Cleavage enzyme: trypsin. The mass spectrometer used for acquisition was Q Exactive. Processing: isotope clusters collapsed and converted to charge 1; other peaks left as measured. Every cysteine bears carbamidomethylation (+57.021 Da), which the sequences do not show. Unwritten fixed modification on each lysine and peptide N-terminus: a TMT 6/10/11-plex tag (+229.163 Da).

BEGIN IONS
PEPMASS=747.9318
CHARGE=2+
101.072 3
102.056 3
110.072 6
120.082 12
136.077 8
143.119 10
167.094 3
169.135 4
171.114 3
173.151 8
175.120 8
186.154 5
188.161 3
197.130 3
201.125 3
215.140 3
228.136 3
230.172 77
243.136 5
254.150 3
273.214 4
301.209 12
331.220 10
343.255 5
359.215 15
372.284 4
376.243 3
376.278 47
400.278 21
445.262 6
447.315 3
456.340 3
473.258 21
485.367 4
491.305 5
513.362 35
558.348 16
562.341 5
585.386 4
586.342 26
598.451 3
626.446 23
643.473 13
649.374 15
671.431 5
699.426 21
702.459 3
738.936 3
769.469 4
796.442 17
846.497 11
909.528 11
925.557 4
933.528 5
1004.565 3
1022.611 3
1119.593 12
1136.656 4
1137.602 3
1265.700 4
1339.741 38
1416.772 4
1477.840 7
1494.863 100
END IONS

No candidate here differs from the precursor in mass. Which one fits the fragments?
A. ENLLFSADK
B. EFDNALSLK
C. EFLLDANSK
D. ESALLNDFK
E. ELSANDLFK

Answer: A

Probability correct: 0.99
Interpreted peaks:
102.056,imm(E)
120.082,imm(F)
230.172,tag ion
331.220,a1
359.215,b1
376.278,y1
445.262,a2
473.258,b2
491.305,y2
558.348,a3
562.341,y3
586.342,b3
649.374,y4
671.431,a4
699.426,b4
738.936,precursor-H2O(2+)
796.442,y5
846.497,b5
909.528,y6
933.528,b6
1004.565,b7
1022.611,y7
1119.593,b8
1136.656,y8
1494.863,precursor